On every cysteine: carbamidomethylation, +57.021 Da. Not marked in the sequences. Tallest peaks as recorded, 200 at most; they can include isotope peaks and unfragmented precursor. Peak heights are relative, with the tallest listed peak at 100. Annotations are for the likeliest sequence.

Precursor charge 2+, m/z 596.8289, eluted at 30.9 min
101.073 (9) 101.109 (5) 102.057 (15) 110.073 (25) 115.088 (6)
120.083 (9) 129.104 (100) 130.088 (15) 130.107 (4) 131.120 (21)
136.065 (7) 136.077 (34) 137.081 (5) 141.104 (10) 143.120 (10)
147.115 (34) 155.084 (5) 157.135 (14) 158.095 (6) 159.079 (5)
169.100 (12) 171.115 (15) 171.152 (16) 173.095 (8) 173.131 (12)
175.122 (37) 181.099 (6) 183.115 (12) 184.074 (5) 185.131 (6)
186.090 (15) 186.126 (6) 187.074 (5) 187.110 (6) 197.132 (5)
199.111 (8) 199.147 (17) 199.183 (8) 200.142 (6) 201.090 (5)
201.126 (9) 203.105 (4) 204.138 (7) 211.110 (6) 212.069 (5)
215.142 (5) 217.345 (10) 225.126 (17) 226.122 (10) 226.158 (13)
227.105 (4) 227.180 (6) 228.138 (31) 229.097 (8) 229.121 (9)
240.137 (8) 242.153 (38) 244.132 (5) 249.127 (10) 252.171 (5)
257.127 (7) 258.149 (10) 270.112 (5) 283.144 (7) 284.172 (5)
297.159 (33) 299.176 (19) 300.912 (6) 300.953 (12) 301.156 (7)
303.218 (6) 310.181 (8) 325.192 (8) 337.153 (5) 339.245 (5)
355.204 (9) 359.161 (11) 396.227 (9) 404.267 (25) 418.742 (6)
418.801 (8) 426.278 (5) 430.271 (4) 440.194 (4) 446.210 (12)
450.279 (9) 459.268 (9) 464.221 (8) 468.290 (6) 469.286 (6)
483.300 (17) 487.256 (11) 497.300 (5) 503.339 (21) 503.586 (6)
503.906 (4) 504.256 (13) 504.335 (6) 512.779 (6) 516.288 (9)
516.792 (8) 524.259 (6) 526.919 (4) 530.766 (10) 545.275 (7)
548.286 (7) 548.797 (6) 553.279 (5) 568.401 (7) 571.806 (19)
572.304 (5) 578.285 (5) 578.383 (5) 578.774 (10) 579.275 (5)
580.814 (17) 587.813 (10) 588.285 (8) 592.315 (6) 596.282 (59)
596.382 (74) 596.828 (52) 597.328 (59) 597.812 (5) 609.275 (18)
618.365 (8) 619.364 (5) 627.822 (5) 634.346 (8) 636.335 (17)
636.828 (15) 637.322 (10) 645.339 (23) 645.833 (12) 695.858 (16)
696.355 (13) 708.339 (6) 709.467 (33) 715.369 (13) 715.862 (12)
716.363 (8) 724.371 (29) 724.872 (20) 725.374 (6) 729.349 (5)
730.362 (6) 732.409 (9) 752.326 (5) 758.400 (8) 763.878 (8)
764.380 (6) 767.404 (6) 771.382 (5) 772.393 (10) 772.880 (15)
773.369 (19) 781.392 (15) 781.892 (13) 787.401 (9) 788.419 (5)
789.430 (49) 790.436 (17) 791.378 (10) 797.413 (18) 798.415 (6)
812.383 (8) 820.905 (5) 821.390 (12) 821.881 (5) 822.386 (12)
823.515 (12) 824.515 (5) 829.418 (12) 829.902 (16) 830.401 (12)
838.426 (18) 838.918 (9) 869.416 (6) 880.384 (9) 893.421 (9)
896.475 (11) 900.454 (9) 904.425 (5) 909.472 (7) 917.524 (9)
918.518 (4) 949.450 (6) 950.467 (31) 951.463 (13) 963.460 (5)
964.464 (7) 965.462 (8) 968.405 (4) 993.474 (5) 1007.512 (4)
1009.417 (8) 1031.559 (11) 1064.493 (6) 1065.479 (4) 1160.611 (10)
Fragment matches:
mz,ion
147.12,y(1) +K
284.17,y(2) +H
634.35,y(6)
797.41,y(7) +Y
896.48,y(8) +V
512.78,y(9)^2 +Q
548.29,y(10)^2 +A
169.10,b(2) +PA
297.16,b(3) +Q
396.23,b(4) +V
838.43,b(8)
909.47,b(9) +A
129.10,y(1)-H2O
130.09,y(1)-NH3
1007.51,y(9)-NH3
504.26,y(9)-NH3^2
821.39,b(8)-NH3
141.10,a(2)
587.81,precursor-H2O^2
101.07,Q immonium
101.11,K immonium
110.07,H immonium
136.08,Y immonium
130.11,y(1)-H2O iso1
137.08,Y immonium iso1
798.42,y(7) iso1
822.39,b(8)-NH3 iso1
Suggested sequence: PAQVYHAAAHK 0.65; other 0.35
Neutral mass: 1191.643 Da

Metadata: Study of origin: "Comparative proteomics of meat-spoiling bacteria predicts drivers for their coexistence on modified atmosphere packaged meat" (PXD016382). The sample: material: bacterial cells; medium: meat simulation medium; time: exponential growth phase. Peptides were generated by digestion with trypsin. Spectra from Q Exactive HF-X, fragmentation method HCD.